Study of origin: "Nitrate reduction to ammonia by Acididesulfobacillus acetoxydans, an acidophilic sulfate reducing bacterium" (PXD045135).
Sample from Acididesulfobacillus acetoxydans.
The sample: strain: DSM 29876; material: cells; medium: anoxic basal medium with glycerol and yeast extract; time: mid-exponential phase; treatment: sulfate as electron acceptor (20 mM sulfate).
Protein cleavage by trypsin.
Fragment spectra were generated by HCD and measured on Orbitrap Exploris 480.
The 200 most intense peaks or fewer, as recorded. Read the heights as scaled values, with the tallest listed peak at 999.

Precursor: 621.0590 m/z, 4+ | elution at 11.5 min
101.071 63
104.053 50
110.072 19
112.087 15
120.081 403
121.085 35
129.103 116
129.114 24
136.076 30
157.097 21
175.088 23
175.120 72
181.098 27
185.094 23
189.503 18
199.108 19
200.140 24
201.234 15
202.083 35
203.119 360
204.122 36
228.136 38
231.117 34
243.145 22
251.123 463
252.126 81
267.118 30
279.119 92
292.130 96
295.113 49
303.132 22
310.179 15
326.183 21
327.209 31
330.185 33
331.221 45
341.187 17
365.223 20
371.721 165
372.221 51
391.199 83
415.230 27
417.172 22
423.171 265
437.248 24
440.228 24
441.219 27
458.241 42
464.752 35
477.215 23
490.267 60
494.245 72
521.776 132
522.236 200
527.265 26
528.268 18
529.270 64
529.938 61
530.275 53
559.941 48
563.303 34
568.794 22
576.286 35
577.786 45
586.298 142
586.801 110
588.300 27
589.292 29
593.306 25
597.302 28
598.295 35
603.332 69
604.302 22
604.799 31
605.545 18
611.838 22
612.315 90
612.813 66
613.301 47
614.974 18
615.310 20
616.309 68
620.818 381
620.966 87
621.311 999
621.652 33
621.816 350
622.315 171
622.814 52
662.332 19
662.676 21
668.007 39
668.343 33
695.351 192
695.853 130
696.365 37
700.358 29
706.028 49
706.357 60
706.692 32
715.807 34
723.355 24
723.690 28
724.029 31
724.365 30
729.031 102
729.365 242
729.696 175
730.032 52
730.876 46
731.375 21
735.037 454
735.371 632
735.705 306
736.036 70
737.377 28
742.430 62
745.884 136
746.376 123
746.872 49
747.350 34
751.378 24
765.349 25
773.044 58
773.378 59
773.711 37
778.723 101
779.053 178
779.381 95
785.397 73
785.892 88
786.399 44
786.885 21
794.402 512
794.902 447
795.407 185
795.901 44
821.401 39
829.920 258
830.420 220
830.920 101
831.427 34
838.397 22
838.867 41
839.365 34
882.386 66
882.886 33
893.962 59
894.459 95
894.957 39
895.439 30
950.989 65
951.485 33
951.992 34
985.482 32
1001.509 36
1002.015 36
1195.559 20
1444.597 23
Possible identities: {"FMSNTNKAPTFAENGEPGKERR": "99%"}
Elemental formula: C105H165N33O35S | Error: +8.1 ppm | Share of listed intensity explained: 54% | Cleavages seen: 16 of 21 | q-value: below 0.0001 | Protein match: GTPase Obg (obg, A0A8S0X2Q7) | Neutral mass: 2480.207 Da | Residues the ladder does not order: F11-A12, G15-E16, P17-E20
Labelled peaks: 104.053 immonium M | 112.087 immonium R-NH3 | 120.081 immonium F | 121.085 immonium F M+1 | 129.114 immonium R | 175.120 y1 | 181.098 PT-H2O internal | 199.108 PT internal | 200.140 KA internal | 202.083 SN internal | 243.145 NK internal | 251.123 a2 | 252.126 a2 M+1 | 279.119 b2 | 303.132 SNT internal | 331.221 y2 | 371.721 y6++ | 372.221 y6++ M+1 | 391.199 y10+++ | 415.230 TNKA internal | 417.172 SNTN internal | 458.241 NTNK internal | 464.752 y8++ | 521.776 y9++ | 529.938 y14+++ | 530.275 y14+++ M+1 | 577.786 y10-NH3++ | 586.298 y10++ | 586.801 y10++ M+1 | 613.301 y11-NH3++ | 668.007 y18+++ | 668.343 y18+++ M+1 | 695.351 y12++ | 695.853 y12++ M+1 | 706.028 y19+++ | 706.357 y19+++ M+1 | 706.692 y19+++ M+2 | 735.037 y20+++ | 735.371 y20+++ M+1 | 735.705 y20+++ M+2 | 736.036 y20+++ M+3 | 742.430 y6 | 745.884 y13++ | 778.723 y21+++ | 779.053 y21+++ M+1 | 779.381 y21+++ M+2 | 785.397 y14-H2O++ | 785.892 y14-NH3++ | 786.399 y14-NH3++ M+1 | 794.402 y14++ | 794.902 y14++ M+1 | 795.407 y14++ M+2 | 795.901 y14++ M+3 | 821.401 y15-NH3++ | 829.920 y15++ | 830.420 y15++ M+1 | 830.920 y15++ M+2 | 831.427 y15++ M+3 | 893.962 y16++ | 894.459 y16++ M+1 | 894.957 y16++ M+2 | 950.989 y17++ | 951.485 y17++ M+1 | 951.992 y17++ M+2 | 1001.509 y18++ | 1002.015 y18++ M+1